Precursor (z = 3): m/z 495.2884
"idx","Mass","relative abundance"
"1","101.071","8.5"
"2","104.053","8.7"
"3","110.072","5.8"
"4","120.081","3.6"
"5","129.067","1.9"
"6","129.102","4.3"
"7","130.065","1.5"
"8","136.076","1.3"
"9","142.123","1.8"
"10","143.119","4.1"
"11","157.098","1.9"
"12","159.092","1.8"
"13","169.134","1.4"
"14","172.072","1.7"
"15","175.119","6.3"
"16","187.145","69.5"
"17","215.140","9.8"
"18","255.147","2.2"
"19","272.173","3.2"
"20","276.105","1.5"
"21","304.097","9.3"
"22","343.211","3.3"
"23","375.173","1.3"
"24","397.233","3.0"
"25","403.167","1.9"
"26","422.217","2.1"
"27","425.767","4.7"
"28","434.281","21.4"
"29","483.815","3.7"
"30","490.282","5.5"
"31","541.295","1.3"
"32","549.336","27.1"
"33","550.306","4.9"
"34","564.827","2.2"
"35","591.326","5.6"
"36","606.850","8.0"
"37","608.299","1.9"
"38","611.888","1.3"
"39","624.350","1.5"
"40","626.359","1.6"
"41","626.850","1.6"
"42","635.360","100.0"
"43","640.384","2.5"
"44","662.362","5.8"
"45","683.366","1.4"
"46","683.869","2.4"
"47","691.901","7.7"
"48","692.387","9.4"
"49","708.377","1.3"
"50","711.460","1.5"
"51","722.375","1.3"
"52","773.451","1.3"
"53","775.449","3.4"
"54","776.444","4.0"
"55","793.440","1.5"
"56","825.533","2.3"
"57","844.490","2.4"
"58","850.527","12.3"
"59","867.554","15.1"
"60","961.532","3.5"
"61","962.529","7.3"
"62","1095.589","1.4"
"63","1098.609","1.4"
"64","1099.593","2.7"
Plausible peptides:
- TLGDMVPILNRVR	firm, 99%
Elemental formula: C64H114N20O18S | Explained intensity: 70% | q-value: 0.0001 | Protein match: Acetyl-CoA synthase (SAMN02745219_00984, A0A1M6DNG1) | Location: 78-90 | Residues the ladder does not order: P7-V12
Ions assigned:
104.053  imm(M)
175.119  y1
187.145  a2
215.140  b2
304.097  int(GDM)
403.167  int(GDMV)
425.767  y7-NH3^2
434.281  y7^2
483.815  y8^2
549.336  y9^2
606.850  y10^2
626.359  y11-H2O^2
626.850  y11-NH3^2
635.360  y11^2
640.384  y5-NH3
691.901  y12^2
850.527  y7-NH3
867.554  y7

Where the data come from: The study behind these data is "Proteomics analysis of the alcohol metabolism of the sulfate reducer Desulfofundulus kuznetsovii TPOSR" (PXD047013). This sample is of Desulfofundulus sp. TPOSR origin. The sample: strain: TPOSR (DSM 110707); genome: GCF_011393055.1; material: cells; treatment: lactate (20 mM) as electron donor; time: mid-exponential phase. The digesting enzyme was trypsin. Instrument: Orbitrap Exploris 480 (fragmentation by HCD).